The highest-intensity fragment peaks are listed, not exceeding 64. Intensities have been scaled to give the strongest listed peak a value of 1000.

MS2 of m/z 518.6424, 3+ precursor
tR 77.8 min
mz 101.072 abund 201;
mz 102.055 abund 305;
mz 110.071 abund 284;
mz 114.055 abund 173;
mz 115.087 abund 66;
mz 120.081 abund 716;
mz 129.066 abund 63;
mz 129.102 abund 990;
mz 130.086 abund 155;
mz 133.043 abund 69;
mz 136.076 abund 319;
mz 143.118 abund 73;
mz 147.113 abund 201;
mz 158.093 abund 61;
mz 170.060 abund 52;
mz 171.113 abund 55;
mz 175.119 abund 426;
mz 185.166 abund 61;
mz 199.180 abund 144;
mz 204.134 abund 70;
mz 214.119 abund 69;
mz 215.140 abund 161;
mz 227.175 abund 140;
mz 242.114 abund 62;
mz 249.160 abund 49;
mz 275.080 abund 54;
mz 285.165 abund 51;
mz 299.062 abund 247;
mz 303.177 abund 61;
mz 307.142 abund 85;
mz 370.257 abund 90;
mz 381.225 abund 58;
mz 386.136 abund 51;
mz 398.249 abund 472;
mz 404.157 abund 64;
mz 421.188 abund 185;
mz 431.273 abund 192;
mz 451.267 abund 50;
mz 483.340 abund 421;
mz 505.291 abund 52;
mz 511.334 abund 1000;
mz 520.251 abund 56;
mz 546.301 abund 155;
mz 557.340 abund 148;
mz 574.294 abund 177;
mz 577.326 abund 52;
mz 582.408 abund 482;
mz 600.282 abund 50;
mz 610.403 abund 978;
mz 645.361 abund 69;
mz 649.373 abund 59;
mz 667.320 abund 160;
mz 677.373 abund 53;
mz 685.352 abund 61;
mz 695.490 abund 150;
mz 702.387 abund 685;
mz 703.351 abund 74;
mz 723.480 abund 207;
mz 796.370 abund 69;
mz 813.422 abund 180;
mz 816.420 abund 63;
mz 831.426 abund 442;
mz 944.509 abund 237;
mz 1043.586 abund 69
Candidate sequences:
1. RGALIVLEGVDRAGK: 99%
Elemental formula: C67H120N22O20
Theoretical neutral mass: 1552.9049 Da
Precursor error: +0.3 ppm
Matched intensity: 65%
Organism: Homo sapiens
Measured neutral mass: 1552.905 Da
Order taken from the database: R1-A3, R12-A13
Identified fragments:
int(GA-CO)	101.072
E immonium	102.055
int(GA)	129.066
y1-H2O	129.102
y1-NH3	130.086
y1	147.113
int(LI-CO)	199.180
y2	204.134
int(LI)	227.175
b3	285.165
a4	370.257
b4-NH3	381.225
b4	398.249
y4	431.273
a5	483.340
b5	511.334
y5	546.301
a6	582.408
b6	610.403
y6	645.361
y7-NH3	685.352
a7	695.490
y7	702.387
b7	723.480
y8-H2O	813.422
y8	831.426
y9	944.509
y10	1043.586

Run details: The sample analysed here came from Homo sapiens. Experimental condition: material: peripheral blood mononuclear cells; treatment: untreated control; extract: cytoplasmic proteins; method: LC-MS/MS, Q Exactive. Protease used: trypsin. The peptide ions were fragmented by HCD.